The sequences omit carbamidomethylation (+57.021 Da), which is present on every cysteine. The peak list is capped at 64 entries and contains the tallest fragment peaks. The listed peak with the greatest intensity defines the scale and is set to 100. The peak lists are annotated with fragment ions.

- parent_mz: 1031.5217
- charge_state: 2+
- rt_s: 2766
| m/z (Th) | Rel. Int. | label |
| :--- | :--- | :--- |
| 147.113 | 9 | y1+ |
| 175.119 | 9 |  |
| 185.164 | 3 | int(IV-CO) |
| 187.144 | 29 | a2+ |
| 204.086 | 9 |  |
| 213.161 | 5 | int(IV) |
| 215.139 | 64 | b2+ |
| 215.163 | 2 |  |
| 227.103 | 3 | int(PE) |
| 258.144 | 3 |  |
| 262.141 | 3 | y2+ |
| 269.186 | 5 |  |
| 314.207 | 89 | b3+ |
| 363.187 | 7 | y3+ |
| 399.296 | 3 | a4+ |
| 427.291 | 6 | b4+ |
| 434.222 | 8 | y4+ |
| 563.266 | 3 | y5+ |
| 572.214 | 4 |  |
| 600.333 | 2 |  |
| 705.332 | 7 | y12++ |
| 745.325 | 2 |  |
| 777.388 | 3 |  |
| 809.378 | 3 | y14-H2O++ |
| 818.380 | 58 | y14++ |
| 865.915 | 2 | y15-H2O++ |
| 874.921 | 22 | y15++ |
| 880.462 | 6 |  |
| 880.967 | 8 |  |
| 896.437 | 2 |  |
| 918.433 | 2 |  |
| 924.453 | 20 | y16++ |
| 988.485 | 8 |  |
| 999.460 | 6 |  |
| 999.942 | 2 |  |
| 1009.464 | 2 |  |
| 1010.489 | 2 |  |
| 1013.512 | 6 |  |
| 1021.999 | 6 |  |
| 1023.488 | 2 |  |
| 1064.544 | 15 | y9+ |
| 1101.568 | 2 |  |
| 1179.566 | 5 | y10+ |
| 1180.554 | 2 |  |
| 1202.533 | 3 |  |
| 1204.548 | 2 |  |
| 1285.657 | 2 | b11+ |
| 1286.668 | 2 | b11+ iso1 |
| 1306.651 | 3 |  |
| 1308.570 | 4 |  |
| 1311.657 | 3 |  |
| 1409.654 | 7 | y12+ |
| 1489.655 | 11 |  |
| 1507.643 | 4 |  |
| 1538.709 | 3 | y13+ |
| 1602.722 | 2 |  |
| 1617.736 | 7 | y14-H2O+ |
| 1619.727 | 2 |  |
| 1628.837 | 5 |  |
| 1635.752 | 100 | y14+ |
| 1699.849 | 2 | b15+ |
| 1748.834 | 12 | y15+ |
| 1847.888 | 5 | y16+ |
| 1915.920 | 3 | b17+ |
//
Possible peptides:
- TIVLPETEDMRTIEATDK (0.50)
- TIVLPETEDMRTLEATDK (0.50)
These differ only by I and L, which have the same mass.
Observed mass: 2061.029 Da

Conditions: The proteins underwent trypsin digestion.